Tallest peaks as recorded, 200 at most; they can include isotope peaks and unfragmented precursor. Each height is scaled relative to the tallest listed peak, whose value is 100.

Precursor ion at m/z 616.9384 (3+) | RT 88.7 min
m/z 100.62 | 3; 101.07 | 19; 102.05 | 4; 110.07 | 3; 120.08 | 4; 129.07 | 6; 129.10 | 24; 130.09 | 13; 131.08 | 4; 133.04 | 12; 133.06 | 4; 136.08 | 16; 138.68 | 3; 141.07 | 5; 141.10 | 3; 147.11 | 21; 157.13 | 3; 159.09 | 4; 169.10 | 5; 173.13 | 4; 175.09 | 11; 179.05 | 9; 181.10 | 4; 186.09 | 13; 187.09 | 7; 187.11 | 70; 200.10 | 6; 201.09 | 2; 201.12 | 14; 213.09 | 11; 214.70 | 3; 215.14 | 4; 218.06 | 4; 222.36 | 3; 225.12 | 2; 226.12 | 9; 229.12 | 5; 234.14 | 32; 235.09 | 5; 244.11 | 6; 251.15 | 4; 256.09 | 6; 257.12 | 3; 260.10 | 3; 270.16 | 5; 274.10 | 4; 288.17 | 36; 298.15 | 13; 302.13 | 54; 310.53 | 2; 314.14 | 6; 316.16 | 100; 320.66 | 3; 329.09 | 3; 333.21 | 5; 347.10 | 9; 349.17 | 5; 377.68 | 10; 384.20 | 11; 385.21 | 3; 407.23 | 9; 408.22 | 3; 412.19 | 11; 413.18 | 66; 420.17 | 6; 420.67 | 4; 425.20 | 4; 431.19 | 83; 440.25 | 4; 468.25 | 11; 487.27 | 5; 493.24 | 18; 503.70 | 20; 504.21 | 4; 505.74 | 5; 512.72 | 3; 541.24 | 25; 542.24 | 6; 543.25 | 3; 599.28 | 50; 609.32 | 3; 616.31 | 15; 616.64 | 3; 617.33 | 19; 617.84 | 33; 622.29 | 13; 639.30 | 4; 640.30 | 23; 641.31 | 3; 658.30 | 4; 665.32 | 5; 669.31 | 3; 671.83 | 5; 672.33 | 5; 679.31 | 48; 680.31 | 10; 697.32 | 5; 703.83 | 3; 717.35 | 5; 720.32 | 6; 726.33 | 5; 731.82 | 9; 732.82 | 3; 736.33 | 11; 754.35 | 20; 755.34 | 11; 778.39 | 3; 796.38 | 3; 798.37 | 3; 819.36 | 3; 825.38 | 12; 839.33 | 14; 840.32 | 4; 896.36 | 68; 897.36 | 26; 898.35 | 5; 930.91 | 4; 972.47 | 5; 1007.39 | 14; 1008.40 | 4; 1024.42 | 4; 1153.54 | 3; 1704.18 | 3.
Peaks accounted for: 147.11 [y1 +K], 234.14 [y2 +S], 333.21 [y3 +V], 493.24 [y4 +C[Carbamidomethyl]], 622.29 [y5 +E], 679.31 [y6 +G], 839.33 [y7 +C[Carbamidomethyl]], 420.17 [y7++], 896.36 [y8 +G], 1024.42 [y9 +Q], 512.72 [y9++], 169.10 [b2 +PA], 226.12 [b3 +G], 412.19 [b4 +W], 541.24 [b5 +Q[Deamidated]], 640.30 [b6 +V], 697.32 [b7 +G], 754.35 [b8 +G], 825.38 [b9 +A], 129.10 [y1-H2O], 130.09 [y1-NH3], 1007.39 [y9-NH3], 503.70 [y9-H2O++], 736.33 [b8-H2O], 141.10 [a2], 384.20 [a4], 186.09 [internal-GGA], 257.12 [internal-GAQ], 314.14 [internal-GGAQ], 329.09 [internal-C[Carbamidomethyl]GE-H2O], 347.10 [internal-C[Carbamidomethyl]GE], 101.07 [immonium Q], 102.05 [immonium E], 133.04 [immonium C(cam)], 159.09 [immonium W], 385.21 [a4 isotope], 420.67 [y7++ isotope], 504.21 [y9-H2O++ isotope], 641.31 [b6 isotope], 680.31 [y6 isotope], 755.34 [b8 isotope], 897.36 [y8 isotope], 1008.40 [y9-NH3 isotope]
Leading candidate: PAGWQ[Deamidated]VGGAQGC[Carbamidomethyl]GEC[Carbamidomethyl]VSK
Confidence in the match: 0.99
Alternatives: none close
Modified residues: deamidation on Q5, carbamidomethylation on C12 and carbamidomethylation on C15 | Formula: C76H117N23O27S2 | Mass error: +0.2 ppm | From protein: IgGFc-binding protein (FCGBP, Q9Y6R7) | Measured neutral mass: 1847.793 Da | Order not shown by the fragments: P1-A2

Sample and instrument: The sample under study is from Homo sapiens. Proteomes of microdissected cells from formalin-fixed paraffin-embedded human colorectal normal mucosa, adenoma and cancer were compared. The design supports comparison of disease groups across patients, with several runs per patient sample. Experimental condition: material: colorectal tissue, microdissected cells (FFPE); clinical group: normal mucosa. The enzyme used for digestion was trypsin. Which fragmentation method? HCD.